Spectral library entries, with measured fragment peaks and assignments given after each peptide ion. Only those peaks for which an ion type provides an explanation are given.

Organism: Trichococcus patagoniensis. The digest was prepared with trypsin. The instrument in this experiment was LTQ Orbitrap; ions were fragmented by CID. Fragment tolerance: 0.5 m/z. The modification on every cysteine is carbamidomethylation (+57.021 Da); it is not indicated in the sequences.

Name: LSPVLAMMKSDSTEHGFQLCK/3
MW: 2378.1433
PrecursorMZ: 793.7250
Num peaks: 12
603.92 6 y10^2
704.71 2 y12^2
727.24 100 y19^3
752.21 3 y6
756.30 9 y20^3
900.15 10 y15^2
935.48 20 y16^2
992.05 21 y17^2
1037.21 3 b19^2
1041.82 5 y18^2
1090.20 24 y19^2
1117.22 3 b20^2
Est. probability: 0.99

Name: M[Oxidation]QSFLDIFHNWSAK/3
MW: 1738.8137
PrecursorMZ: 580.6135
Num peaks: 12
363.17 8 b3
371.80 8 y6^2
445.38 7 y7^2
492.24 6 b4-H2O
501.66 18 y8^2
559.30 40 y9^2
689.15 22 y11^2
732.85 100 y12^2
738.36 4 b6
742.27 11 y6
743.31 5 y6 13C
797.00 6 y13^2
Est. probability: 0.99

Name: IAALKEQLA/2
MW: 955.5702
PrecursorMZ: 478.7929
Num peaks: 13
255.93 10 b3
341.05 5 a4
386.47 5 y7^2
434.10 34 b8^2
469.47 16 prec-H2O^2
571.15 5 y5-NH3
588.23 25 y5
683.29 11 y6-H2O
701.20 24 y6
754.24 37 b7
772.30 100 y7
843.26 9 y8
867.32 6 b8
Est. probability: 0.99